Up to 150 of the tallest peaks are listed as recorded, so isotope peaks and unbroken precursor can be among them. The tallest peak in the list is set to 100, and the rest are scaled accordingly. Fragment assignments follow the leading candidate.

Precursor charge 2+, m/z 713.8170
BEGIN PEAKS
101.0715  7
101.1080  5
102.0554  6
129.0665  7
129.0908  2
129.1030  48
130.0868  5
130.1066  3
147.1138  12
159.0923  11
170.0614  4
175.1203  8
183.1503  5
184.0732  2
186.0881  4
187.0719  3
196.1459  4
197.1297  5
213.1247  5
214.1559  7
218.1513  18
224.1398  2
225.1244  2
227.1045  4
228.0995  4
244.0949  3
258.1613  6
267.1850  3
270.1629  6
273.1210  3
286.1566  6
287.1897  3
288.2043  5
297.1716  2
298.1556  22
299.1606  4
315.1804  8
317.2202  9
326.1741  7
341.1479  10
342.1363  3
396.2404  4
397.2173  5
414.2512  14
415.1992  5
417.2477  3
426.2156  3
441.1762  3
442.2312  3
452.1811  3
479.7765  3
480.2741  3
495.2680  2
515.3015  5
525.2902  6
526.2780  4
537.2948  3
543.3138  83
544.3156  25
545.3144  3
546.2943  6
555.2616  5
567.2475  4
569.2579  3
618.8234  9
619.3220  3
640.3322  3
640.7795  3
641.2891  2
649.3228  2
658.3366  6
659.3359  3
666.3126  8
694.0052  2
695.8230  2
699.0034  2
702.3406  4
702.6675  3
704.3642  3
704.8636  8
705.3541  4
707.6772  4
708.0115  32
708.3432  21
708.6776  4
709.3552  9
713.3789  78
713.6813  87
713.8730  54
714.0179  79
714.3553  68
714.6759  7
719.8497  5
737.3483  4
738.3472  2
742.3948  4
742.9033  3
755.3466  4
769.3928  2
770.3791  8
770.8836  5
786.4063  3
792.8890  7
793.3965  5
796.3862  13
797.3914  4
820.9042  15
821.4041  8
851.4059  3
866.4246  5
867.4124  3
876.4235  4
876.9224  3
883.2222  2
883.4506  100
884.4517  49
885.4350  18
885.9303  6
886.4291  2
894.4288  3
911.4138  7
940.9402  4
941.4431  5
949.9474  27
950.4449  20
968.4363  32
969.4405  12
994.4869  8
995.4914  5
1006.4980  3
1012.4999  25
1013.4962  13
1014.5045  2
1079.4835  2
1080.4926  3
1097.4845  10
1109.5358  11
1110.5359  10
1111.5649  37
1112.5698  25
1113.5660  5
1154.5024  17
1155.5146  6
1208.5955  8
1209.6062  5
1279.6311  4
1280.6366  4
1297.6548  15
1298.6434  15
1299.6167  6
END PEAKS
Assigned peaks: 175.1203 y1 +R; 288.2043 y2 +L; 417.2477 y3 +E; 546.2943 y4 +E; 709.3552 y5 +Y; 796.3862 y6 +S; 911.4138 y7 +D; 968.4363 y8 +G; 1097.4845 y9 +E; 1154.5024 y10 +G; 129.0665 b2 +GA; 186.0881 b3 +G; 273.1210 b4 +S; 640.7795 y12-H2O²⁺; 441.1762 b6-H2O; 101.0715 a2; 102.0554 immonium E; 797.3914 y6+i; 969.4405 y8+i; 1155.5146 y10+i
Proposed peptide: GAGSGEGDSYEELR 90%
Modified residues: none; Chemical formula: C57H87N17O26; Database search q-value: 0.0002; From protein: Probable transcriptional regulatory protein DEACI_2344 (DEACI_2344, A0A8S0XXE8); Organism: Acididesulfobacillus acetoxydans; Measured neutral mass: 1425.619 Da; Residues the ladder does not order: G1-A2
Probable co-eluting peptide: KWVEPQDPEVAK/2 at m/z 713.38, with 147.1138 y1; 218.1513 y2; 315.1804 b2; 317.2202 y3; 414.2512 b3; 543.3138 y5; 786.4063 y7; 883.4506 y8; 1012.4999 y9; 1109.5358 b9; 1111.5649 y10; 1208.5955 b10; 1279.6311 b11; 1297.6548 y11

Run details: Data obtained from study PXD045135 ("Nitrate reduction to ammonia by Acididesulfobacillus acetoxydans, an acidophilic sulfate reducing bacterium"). The specimen is from Acididesulfobacillus acetoxydans. The sample: strain: DSM 29876; material: cells; medium: anoxic basal medium with glycerol and yeast extract; time: mid-exponential phase; treatment: nitrate as electron acceptor (20 mM nitrate). Enzymatic digestion was performed using trypsin. The peptide ions were fragmented by HCD; the mass spectrometer was Orbitrap Exploris 480.